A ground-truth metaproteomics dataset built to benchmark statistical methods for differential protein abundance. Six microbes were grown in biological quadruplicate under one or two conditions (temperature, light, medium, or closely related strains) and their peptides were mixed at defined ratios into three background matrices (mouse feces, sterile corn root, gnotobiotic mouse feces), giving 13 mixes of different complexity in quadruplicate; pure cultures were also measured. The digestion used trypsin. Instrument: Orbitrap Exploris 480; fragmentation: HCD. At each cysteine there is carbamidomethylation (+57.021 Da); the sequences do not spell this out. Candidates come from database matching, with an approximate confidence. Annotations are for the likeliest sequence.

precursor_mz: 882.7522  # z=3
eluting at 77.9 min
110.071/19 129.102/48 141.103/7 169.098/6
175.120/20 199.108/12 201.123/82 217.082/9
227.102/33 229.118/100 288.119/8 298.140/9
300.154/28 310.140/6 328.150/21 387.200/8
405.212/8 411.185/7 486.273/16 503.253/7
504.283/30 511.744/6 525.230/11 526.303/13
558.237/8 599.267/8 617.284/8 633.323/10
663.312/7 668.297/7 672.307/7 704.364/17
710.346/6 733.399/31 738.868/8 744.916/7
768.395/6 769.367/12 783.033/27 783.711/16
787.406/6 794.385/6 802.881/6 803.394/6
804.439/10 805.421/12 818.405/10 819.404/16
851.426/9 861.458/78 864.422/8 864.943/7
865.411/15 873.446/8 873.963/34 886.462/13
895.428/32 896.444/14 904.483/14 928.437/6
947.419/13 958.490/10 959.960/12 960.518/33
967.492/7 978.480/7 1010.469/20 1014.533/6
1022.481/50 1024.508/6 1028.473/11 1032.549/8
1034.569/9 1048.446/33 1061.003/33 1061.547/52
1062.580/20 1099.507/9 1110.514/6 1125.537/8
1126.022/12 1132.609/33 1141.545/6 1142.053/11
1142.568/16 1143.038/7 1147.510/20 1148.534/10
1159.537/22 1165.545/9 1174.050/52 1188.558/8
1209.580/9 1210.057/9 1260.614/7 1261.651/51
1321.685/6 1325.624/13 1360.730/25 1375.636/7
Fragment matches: 110.071 = Imm-H; 129.102 = y1-H2O; 201.123 = a2; 229.118 = b2; 288.119 = TEG internal; 298.140 = APE internal; 300.154 = b3; 310.140 = PET-H2O internal; 328.150 = PET internal; 511.744 = y10++; 558.237 = PETTE internal; 668.297 = y6; 710.346 = y13++; 738.868 = y14++; 783.033 = y22+++; 794.385 = y15-NH3++; 802.881 = y15++; 895.428 = y17++; 958.490 = y10-CH4SO; 959.960 = y18++; 978.480 = y19-CH4SO++; 1010.469 = y19++; 1022.481 = y10; 1061.003 = y20++; 1125.537 = y21++; 1141.545 = y11-H2O; 1142.053 = y22-CH4SO++; 1159.537 = y11; 1165.545 = y22-NH3++; 1174.050 = y22++; 1209.580 = y23++
Sequence: DIAPETTEGQQGFIHPTGVTGSM(ox)EK
Probability: 50%
Not ruled out: DLAPETTEGQQGFIHPTGVTGSM(ox)EK 50%
Precursor neutral mass: 2645.235 Da
Another precursor seems to contribute: EFKVEATVGAPQVAYR, charge 2, m/z 882.97; its peaks: 175.120 = y1; 405.212 = b3; 504.283 = b4; 633.323 = b5; 704.364 = b6; 733.399 = y6; 804.439 = y7; 861.458 = y8; 1132.609 = y11; 1261.651 = y12